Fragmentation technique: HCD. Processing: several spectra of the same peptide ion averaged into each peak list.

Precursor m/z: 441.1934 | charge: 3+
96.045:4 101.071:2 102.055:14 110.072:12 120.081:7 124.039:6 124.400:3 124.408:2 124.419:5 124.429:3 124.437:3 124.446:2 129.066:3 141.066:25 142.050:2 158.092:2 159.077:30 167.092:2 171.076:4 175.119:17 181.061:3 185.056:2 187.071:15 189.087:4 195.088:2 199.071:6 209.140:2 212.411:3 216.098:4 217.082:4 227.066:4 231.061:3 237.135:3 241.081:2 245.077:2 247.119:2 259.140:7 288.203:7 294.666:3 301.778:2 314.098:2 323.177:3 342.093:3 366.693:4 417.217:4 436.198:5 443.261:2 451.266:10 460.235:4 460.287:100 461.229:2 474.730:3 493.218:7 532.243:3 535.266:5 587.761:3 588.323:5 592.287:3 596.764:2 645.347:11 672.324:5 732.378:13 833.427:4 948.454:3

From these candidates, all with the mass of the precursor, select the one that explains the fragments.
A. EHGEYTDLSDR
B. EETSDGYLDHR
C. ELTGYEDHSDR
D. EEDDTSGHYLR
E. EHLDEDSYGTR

Final answer: D, EEDDTSGHYLR.

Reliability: firm, 99%
Annotation: 102.055 a1, 110.072 immonium H, 158.092 y1-17, 175.119 y1, 241.081 b2-18, 288.203 y2, 294.666 y4(2+), 323.177 y5(2+), 366.693 y6(2+), 417.217 y7(2+), 451.266 y3, 474.730 y8(2+), 532.243 y9(2+), 587.761 y10-18(2+), 588.323 y4, 596.764 y10(2+), 645.347 y5, 732.378 y6, 833.427 y7, 948.454 y8